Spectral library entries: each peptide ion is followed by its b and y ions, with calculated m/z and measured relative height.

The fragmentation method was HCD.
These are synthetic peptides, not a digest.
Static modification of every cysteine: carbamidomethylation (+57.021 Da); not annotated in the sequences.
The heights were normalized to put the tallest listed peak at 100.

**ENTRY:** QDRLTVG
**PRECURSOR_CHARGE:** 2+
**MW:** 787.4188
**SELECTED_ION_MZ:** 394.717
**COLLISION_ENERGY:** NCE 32
Peak m/z;abundance;annotation
175.108;33;y2
244.093;2;b2
257.143;3;b4 2+
276.155;15;y3
307.666;7;b5 2+
357.201;2;b6 2+
400.194;28;b3
513.278;24;b4
545.341;13;y5
614.326;100;b5
660.367;22;y6
713.394;2;b6
END

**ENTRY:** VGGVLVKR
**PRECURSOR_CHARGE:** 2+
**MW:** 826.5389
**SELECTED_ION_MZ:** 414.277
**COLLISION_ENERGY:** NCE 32
Peak m/z;abundance;annotation
157.097;15;b2
175.119;30;y1
214.119;23;b3
258.187;7;y4 2+
303.214;9;y2
307.721;4;y5 2+
313.187;4;b4
336.232;8;y6 2+
364.742;32;y7 2+
402.282;25;y3
426.271;3;b5
515.366;55;y4
614.435;7;y5
671.456;27;y6
728.478;100;y7
END

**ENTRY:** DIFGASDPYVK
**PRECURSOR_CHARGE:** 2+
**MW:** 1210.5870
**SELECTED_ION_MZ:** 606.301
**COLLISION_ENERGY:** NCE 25
Peak m/z;abundance;annotation
147.113;10;y1
229.118;56;b2
246.181;3;y2
376.187;11;b3
390.200;2;y7 2+
433.208;8;b4
492.245;88;y9 2+
504.245;5;b5
506.297;41;y4
548.787;1;y10 2+
621.324;12;y5
708.356;41;y6
779.393;32;y7
836.415;100;y8
983.483;91;y9
1065.489;3;b10
END

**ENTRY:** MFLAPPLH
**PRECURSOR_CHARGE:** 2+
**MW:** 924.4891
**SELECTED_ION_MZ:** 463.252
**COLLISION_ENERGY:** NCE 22
Peak m/z;abundance;annotation
156.077;4;y1
279.116;47;b2
324.197;4;y6 2+
366.214;3;y3
392.200;24;b3
397.732;6;y7 2+
463.266;100;y4
534.303;42;y5
647.388;52;y6
794.456;14;y7
END

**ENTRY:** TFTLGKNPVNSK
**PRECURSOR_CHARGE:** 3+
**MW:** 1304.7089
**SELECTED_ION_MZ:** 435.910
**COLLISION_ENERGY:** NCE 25
Peak m/z;abundance;annotation
147.113;2;y1
234.145;3;y2
249.123;19;b2
272.658;9;y5 2+
329.680;1;y6 2+
348.188;7;y3
350.171;3;b3
393.727;2;y7 2+
422.238;18;y8 2+
430.237;13;b8 2+
447.256;2;y4
478.780;18;y9 2+
529.304;100;y10 2+
544.309;19;y5
602.838;11;y11 2+
658.352;9;y6
762.414;2;b7
843.468;12;y8
END

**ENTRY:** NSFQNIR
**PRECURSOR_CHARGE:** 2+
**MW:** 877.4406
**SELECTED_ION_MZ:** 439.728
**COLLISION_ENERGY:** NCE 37
Peak m/z;abundance;annotation
175.119;53;y1
202.082;18;b2
288.203;19;y2
349.151;5;b3
402.246;54;y3
477.209;1;b4
530.305;100;y4
677.373;71;y5
764.405;26;y6
END

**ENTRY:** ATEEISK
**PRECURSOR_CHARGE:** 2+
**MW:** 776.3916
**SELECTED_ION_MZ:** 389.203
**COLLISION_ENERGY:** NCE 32
Peak m/z;abundance;annotation
147.113;41;y1
173.092;28;b2
234.145;100;y2
347.229;44;y3
353.685;6;y6 2+
476.271;36;y4
605.314;75;y5
706.362;40;y6
END

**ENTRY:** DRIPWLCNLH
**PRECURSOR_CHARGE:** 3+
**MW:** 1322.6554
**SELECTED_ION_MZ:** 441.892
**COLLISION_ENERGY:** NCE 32
Peak m/z;abundance;annotation
156.077;100;y1
269.161;21;y2
272.135;29;b2
334.679;12;b5 2+
383.204;15;y3
385.219;100;b3
482.272;12;b4
543.234;65;y4
656.318;26;y5
668.352;77;b5
781.436;6;b6
842.398;4;y6
END

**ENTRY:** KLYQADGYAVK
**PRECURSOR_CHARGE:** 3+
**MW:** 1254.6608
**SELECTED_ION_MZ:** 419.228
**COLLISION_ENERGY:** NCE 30
Peak m/z;abundance;annotation
147.113;100;y1
240.644;5;y4 2+
242.186;34;b2
246.181;64;y2
267.158;12;b4 2+
317.218;100;y3
405.250;52;b3
480.282;34;y4
533.308;36;b4
537.303;100;y5
604.345;11;b5
652.330;86;y6
723.367;41;y7
END

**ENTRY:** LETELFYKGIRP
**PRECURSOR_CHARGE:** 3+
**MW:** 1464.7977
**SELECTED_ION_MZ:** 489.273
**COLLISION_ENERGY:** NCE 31
Peak m/z;abundance;annotation
243.134;45;b2
344.182;21;b3
440.756;15;y7 2+
442.277;61;y4
497.298;33;y8 2+
561.819;18;y9 2+
570.372;40;y5
612.343;100;y10 2+
676.864;58;y11 2+
733.436;68;y6
880.504;72;y7
993.588;27;y8
END